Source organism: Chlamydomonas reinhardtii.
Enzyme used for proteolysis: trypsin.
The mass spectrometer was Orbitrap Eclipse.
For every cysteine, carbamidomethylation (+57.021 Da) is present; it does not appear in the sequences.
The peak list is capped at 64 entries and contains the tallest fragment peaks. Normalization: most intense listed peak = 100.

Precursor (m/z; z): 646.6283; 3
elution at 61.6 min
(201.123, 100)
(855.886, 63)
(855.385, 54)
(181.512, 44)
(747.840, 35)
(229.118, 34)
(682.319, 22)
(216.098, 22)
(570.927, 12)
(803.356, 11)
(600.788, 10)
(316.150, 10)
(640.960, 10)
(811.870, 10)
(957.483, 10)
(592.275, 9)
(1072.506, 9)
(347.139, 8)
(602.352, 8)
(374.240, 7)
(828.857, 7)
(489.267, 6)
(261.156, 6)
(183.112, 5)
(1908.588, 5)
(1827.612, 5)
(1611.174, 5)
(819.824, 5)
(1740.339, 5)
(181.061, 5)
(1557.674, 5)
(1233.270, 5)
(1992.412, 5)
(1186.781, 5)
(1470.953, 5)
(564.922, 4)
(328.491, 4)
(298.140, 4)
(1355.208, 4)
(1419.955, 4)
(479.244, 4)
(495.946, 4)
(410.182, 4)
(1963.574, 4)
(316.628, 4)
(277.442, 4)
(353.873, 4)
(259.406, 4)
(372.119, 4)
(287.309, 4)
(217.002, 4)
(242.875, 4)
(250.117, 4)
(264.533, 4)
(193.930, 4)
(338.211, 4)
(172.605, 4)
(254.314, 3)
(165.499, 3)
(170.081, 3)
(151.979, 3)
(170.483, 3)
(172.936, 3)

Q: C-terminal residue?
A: Lysine, i.e. K.

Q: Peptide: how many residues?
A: Its length is 16 residues.

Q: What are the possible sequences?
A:
- DLSQMYQDSHMLDLNK (99%)

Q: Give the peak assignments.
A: a2 201.123, int. SQ 216.098, b2 229.118, y2 261.156, b3-H2O 298.140, b3 316.150, int. SQM 347.139, y3 374.240, y8++ 479.244, y4 489.267, y10-NH3++ 592.275, y10++ 600.788, y5 602.352, precursor-NH3+++ 640.960, y11++ 682.319, y12++ 747.840, y13-NH3++ 803.356, y13++ 811.870, y14++ 855.385, y14++ 13C 855.886, y8 957.483, y9 1072.506

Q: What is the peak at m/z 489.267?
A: The ion y4 accounts for m/z 489.267: the last 4 residues (DLNK), charge 1+.

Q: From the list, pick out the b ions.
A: b2 and b3.

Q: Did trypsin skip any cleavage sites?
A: Zero missed sites.

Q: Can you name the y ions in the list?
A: y2, y3, y4, y5, y8, y9, y10, y11, y12, y13 and y14.